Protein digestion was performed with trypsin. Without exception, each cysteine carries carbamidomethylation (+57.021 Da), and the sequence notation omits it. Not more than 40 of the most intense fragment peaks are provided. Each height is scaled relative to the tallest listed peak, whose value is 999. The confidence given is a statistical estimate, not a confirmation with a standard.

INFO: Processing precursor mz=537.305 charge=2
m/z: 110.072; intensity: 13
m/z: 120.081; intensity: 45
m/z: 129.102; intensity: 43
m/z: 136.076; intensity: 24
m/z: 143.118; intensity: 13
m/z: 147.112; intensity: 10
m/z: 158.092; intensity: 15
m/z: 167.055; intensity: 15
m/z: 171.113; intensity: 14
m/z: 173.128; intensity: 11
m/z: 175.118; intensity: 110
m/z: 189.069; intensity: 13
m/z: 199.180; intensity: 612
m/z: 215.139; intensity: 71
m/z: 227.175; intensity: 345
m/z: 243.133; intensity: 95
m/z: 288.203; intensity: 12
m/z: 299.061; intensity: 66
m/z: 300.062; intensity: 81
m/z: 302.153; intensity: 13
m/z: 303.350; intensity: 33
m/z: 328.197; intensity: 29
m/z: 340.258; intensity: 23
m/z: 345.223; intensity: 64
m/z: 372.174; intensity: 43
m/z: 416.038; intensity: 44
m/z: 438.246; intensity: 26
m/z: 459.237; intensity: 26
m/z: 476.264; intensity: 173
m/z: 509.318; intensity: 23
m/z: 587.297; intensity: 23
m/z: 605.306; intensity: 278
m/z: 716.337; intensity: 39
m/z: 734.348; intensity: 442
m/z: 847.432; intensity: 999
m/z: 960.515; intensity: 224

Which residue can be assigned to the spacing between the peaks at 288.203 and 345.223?
The spacing comes out at 57.020. That corresponds to glycine (G), residue mass 57.021.

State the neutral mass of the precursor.
1072.595 Da. Working: subtract the proton mass 1.00728 from the m/z, then multiply by 2.

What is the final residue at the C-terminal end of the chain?
Arginine, R.

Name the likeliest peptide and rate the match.
ILLEEMGLR (99%)

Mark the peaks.
143.12 [internal GL-CO], 158.09 [y1-NH3], 171.11 [internal GL], 175.12 [y1], 189.07 [internal MG], 199.18 [a2], 215.14 [internal LE-CO], 227.18 [b2], 243.13 [internal LE], 288.20 [y2], 302.15 [internal MGL], 328.20 [y3-NH3], 340.26 [b3], 345.22 [y3], 372.17 [internal LEE], 459.24 [y4-NH3], 476.26 [y4], 587.30 [y5-H2O], 605.31 [y5], 716.34 [y6-H2O], 734.35 [y6], 847.43 [y7], 960.52 [y8]

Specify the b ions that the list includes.
b2 and b3.

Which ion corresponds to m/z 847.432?
Peak m/z 847.432 -> y7: the last 7 residues (LEEMGLR), charge 1+.

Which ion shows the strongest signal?
m/z 847.432 is y7: the last 7 residues (LEEMGLR), charge 1+.

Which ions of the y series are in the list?
y1, y2, y3, y4, y5, y6, y7 and y8.